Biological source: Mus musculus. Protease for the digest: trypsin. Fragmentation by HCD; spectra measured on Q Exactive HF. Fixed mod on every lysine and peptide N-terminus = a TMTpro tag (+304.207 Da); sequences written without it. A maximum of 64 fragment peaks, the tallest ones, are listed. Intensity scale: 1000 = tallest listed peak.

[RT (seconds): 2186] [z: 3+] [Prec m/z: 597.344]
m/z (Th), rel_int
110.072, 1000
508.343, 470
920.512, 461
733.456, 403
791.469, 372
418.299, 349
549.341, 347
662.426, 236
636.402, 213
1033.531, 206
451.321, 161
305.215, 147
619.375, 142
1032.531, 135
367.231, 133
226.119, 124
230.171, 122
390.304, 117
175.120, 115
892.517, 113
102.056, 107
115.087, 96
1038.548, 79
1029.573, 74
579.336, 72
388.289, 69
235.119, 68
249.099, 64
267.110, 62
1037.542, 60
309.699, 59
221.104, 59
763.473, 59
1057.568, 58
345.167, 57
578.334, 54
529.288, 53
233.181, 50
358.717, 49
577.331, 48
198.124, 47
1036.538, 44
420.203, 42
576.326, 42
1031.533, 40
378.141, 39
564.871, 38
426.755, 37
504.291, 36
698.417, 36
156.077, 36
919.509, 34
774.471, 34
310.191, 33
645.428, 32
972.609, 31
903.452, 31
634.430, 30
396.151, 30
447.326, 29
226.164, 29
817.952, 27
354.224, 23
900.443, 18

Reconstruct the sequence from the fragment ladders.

A precursor at m/z 597.344 with charge 3+ means a neutral mass of 1789.010 Da.

y series read C-terminus first; origin at water plus a proton (19.018):
y1 451.321: +432.303 = K(+304.21)
y2 508.343: +57.022 = G
y3 636.402: +128.059 = Q
y4 733.456: +97.054 = P
Final y -> MH+: 1056.56 = an unresolved gap

b ladder from the N-terminus, baseline proton = 1.007:
b1 418.299: +417.292 = L/I with the terminal +304.21
b2 549.341: +131.042 = M
b3 662.426: +113.085 = L/I
b4 791.469: +129.043 = E
b5 920.512: +129.043 = E
b6 1057.568: +137.056 = H

Matched peptide: IMLEEHPQGK. Calculated mass: 1789.005 Da. Caveat: nothing in these steps tells L from I.

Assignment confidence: firm, 99%
Interpreted peaks: y1 (451.321) | y1 2+ (226.164) | y2 (508.343) | y3 (636.402) | y4 (733.456) | y4 2+ (367.231) | b1 (418.299) | b2 (549.341) | b3 (662.426) | b4 (791.469) | b5 (920.512) | b6 (1057.568) | b6 2+ (529.288) | y3-NH3 (619.375) | y3-NH3 2+ (310.191) | y4-NH3 2+ (358.717) | a1 (390.304) | a3 (634.430) | a4 (763.473) | a5 (892.517) | a6 (1029.573) | int. PQ-CO (198.124) | int. PQ (226.119) | int. HP (235.119) | int. EH-H2O (249.099) | int. EH (267.110) | int. EEH-H2O (378.141) | int. EEH (396.151) | int. HPQG (420.203) | immonium E (102.056) | immonium H (110.072) | whole tag (305.215)